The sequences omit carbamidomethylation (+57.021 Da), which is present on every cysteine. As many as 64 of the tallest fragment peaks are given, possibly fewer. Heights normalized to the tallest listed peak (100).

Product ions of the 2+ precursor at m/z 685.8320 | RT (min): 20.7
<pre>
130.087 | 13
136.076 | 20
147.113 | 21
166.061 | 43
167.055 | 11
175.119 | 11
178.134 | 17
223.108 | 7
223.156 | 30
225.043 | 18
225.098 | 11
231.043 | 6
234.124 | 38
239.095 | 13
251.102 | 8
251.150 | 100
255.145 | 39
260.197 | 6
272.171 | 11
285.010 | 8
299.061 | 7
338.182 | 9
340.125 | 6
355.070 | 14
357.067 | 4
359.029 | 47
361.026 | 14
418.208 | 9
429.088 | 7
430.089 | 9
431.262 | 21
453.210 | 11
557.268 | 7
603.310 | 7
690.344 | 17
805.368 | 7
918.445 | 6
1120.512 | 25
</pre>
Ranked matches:
  LHSDIDSGDGNIK [99%]
Modified residues: none
Elemental formula: C56H91N17O23
Calculated monoisotopic mass: 1369.6474 Da
Precursor mass error: +1.5 ppm
Explained intensity: 44%
Bond coverage: 9 of 12
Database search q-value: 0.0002
Protein match: Cadherin 11 (CDH11, B8K205)
Residues: 77-89
Organism: Equus caballus
Residues whose order the peaks leave open: L1-H2, G8-D9, G10-N11
Assigned peaks: 147.113 y1, 260.197 y2, 431.262 y4, 603.310 y6, 690.344 y7, 805.368 y8, 918.445 y9, 1120.512 y11, 251.150 b2, 338.182 b3, 453.210 b4, 130.087 y1-17, 223.156 a2, 225.098 internal-HS, 340.125 internal-HSD

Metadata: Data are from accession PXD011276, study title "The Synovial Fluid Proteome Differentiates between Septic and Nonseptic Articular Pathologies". Sample: Equus caballus. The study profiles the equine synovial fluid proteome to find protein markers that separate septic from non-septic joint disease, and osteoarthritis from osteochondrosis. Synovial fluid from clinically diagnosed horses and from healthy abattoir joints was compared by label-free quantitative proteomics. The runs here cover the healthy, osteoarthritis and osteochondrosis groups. Sample details: material: synovial fluid; health: osteochondrosis; extract: ProteoMiner low-abundance protein enrichment, on-bead tryptic digest. Enzyme used for proteolysis: trypsin. Instrument = Q Exactive.